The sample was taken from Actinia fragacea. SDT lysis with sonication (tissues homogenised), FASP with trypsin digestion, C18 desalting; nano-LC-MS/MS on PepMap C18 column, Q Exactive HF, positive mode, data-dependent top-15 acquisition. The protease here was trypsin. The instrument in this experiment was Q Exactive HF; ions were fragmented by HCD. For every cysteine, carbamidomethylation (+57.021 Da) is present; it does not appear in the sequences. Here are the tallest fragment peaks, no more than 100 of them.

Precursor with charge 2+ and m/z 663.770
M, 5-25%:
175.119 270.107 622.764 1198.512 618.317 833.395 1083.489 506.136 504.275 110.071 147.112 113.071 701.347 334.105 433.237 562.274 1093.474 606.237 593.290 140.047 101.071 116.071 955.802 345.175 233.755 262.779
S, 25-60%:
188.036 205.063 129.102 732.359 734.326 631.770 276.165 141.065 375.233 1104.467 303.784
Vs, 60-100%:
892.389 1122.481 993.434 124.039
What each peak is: {"175.119": "y1 +R", "276.165": "y2 +T", "375.233": "y3 +V", "504.275": "y4 +E", "618.317": "y5 +N", "732.359": "y6 +N", "892.389": "y7 +C", "993.434": "y8 +T", "1122.481": "y9 +E", "205.063": "b2 +GM[Oxidation]", "334.105": "b3 +E", "1104.467": "y9-H2O", "141.065": "b2-CH4SO", "270.107": "b3-CH4SO", "631.770": "p-CH4SO^2+"}
Proposed peptide: GM[Oxidation]ETCNNEVTR (prob. 99%)
Elemental formula: C49H83N17O22S2
Calculated mass: 1325.5340 Da
Cleavages seen: 9 of 10
Protein: serine--tRNA ligase (LOC116300296, A0A6P8IA72)
Precursor neutral mass: 1325.525 Da
Residues whose order the peaks leave open: G1-M2